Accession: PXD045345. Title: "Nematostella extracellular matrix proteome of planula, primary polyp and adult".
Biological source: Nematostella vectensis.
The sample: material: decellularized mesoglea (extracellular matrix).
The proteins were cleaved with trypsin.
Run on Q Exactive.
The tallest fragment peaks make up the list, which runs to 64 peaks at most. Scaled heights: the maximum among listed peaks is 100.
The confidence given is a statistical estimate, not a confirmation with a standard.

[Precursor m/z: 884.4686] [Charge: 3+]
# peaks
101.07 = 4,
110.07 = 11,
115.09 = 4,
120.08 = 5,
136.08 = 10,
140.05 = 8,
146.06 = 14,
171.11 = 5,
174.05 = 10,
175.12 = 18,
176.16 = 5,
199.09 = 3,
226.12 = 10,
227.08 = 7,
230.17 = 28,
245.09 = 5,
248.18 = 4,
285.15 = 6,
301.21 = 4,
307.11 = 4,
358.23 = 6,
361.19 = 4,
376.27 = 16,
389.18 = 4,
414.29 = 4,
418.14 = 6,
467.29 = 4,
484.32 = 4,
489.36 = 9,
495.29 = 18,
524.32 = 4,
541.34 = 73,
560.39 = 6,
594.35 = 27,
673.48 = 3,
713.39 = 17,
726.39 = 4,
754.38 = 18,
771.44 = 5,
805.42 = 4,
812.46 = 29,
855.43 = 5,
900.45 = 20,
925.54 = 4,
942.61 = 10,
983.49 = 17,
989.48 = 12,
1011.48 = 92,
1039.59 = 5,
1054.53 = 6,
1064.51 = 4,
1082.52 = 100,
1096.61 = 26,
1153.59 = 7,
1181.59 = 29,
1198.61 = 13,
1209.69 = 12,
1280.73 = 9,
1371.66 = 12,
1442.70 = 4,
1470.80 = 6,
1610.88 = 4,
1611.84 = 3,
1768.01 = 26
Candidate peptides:
* (+229.16)-QHVC(+57.02)EQAVW(+3.99)ALGNIVGDGPVLR	strong, 90%
Precursor mass error: -0.5 ppm | Matched intensity: 72% | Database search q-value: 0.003
Fragment ions:
1082.52 b(7)
1011.48 b(6)
541.34 y(5)
812.46 y(8)
1181.59 b(8)
230.17 tag ion
594.35 b(3)
1096.61 y(11)
495.29 b(2)
175.12 y(1)
754.38 b(4)
713.39 y(7)
983.49 a(6)
1371.66 b(9)
1209.69 y(12)
110.07 imm(H)
1280.73 y(13)
1153.59 a(8)
358.23 b(1)
418.14 C(+57.02)EQ internal
1054.53 a(7)
1470.80 y(14)
285.15 LGN internal
1039.59 y(10)
171.11 AV internal
101.07 imm(Q)
467.29 a(2)
925.54 y(9)
1442.70 b(10)
361.19 AVW(+3.99) internal
484.32 y(4)
524.32 y(5)-NH3
726.39 a(4)
1064.51 b(7)-H2O